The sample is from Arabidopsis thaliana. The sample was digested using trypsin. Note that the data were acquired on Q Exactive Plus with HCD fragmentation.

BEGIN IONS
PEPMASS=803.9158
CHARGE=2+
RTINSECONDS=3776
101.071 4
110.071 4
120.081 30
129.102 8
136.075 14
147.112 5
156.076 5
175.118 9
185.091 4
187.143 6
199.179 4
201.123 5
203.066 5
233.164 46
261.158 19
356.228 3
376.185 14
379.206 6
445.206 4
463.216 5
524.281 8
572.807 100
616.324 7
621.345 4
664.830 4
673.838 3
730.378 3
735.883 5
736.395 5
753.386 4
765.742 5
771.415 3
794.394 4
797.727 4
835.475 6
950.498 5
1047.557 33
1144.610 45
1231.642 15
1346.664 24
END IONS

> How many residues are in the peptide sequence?
13 residues in total.

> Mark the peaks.
175.118: y1 +R
379.206: y3 +GF
621.345: y4 +K[GG]
835.475: y6 +TL
950.498: y7 +D
1047.557: y8 +P
524.281: y8(2+)
1144.610: y9 +P
572.807: y9(2+)
1231.642: y10 +S
616.324: y10(2+)
1346.664: y11 +D
673.838: y11(2+)
730.378: y12(2+) +I
261.158: b2 +FI
376.185: b3 +D
463.216: b4 +S
664.830: y11-H2O(2+)
445.206: b4-H2O
233.164: a2
185.091: internal SP
203.066: internal DS
356.228: internal LK[GG]
120.081: F immonium

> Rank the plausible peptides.
FIDSPPDTLK[GG]GFR (99%)

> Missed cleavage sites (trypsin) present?
None present.

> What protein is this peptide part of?
(thale cress) hypothetical protein (AT9943_LOCUS3214, A0A7G2E0W2), residues 39 to 51 (other genes whose proteins hold it: 4).

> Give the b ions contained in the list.
b2, b3 and b4.